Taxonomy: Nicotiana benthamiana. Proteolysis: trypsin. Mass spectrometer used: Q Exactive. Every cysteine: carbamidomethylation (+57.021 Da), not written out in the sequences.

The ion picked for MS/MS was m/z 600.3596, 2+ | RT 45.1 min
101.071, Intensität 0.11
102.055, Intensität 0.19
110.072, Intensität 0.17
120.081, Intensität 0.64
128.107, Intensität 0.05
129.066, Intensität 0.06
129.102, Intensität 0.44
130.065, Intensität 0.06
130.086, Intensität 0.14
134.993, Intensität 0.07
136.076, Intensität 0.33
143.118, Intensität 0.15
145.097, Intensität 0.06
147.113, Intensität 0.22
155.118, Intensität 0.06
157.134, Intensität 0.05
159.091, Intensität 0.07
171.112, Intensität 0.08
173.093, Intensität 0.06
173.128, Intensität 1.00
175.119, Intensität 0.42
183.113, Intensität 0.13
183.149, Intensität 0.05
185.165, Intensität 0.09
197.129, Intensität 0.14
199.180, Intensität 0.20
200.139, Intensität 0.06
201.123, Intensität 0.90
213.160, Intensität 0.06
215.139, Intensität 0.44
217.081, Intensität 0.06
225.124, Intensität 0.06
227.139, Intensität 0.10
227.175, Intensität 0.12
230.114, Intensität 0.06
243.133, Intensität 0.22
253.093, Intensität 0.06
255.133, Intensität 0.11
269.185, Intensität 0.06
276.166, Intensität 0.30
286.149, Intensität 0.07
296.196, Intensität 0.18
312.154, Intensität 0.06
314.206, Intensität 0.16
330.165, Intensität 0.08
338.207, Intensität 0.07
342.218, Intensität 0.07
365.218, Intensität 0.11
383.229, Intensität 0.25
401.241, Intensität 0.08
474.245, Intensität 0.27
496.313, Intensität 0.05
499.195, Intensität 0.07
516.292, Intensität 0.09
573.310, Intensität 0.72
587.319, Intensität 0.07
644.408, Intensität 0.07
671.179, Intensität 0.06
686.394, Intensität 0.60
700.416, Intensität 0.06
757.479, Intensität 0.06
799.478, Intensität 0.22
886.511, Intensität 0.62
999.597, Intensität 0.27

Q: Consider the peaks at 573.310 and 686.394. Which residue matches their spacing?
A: Subtraction gives 113.084, which matches the residue mass of leucine or isoleucine (L/I) (113.084).

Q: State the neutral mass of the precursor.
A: 1198.705 Da, where the mass equals 2 times (m/z − 1.00728).

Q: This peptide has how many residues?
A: A total of 11 residues.

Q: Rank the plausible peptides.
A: SIISLIGNVQR
P(correct): 0.99

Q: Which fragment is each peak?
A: y1 = 175.119, y4 = 516.292, y5 = 573.310, y6 = 686.394, y7 = 799.478, y8 = 886.511, y9 = 999.597, b2 = 201.123, b3 = 314.206, b4 = 401.241, y2-NH3 = 286.149, b2-H2O = 183.113, b3-H2O = 296.196, b4-H2O = 383.229, b5-H2O = 496.313, a2 = 173.128, internal-IG-CO = 143.118, internal-IG = 171.112, internal-II-CO = 199.180, internal-II = 227.175, imm(Q) = 101.071

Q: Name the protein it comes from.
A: aspartate kinase (LOC104230361, A0A1U7X4Q0, Nicotiana sylvestris), residues 476 to 486 (other genes whose proteins hold it: 2).

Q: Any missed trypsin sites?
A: Count: 0.

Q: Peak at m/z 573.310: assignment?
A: The peak at m/z 573.310 is assigned to y5, which represents the last 5 residues (GNVQR), charge 1+.